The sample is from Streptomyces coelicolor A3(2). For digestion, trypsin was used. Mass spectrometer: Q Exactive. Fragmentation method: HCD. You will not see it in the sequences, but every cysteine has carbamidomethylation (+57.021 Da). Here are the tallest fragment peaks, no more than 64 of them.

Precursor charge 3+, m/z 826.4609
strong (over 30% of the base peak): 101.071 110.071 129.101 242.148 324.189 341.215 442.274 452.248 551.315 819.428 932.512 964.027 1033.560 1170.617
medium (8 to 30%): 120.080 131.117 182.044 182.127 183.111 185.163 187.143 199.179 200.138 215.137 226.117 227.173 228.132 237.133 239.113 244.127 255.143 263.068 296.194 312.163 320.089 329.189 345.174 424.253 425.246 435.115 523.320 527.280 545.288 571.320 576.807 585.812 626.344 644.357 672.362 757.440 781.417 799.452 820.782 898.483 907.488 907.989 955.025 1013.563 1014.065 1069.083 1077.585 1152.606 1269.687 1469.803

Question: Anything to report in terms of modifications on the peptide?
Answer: Yes. Modification list: cyclisation to pyroglutamate on the N-terminus.

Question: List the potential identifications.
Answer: (-17.03)-QVLQVITDKSIVHTLFTEIGPR
P(correct): 0.99
Alternatives: -

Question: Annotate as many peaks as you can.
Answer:
101.071,imm Q
110.071,imm H
120.080,imm F
183.111,a2
187.143,internal-IT-CO
200.138,internal-QV-CO
215.137,internal-IT
228.132,internal-QV
237.133,internal-VH
239.113,internal-HT
242.148,internal-LQ
244.127,internal-DK
255.143,y2-NH3
296.194,a3
312.163,y3-NH3
324.189,b3
329.189,y3
341.215,internal-VLQ
345.174,internal-TDK
424.253,a4
425.246,y4-NH3
442.274,y4
452.248,b4
523.320,a5
551.315,b5
571.320,y5
576.807,y10-H2O^2+
585.812,y10^2+
626.344,y11-H2O^2+
672.362,y6
799.452,y14^2+
819.428,y7
820.782,prec-NH3^3+
898.483,y16-H2O^2+
907.488,y16^2+
907.989,y16^2+ isotope
932.512,y8
955.025,y17-H2O^2+
964.027,y17^2+
1013.563,y18^2+
1014.065,y18^2+ isotope
1033.560,y9
1069.083,y19-NH3^2+
1077.585,y19^2+
1152.606,y10-H2O
1170.617,y10
1269.687,y11
1469.803,y13

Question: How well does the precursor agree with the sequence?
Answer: The calculated m/z comes out at 826.4636, for an error of -3.3 ppm.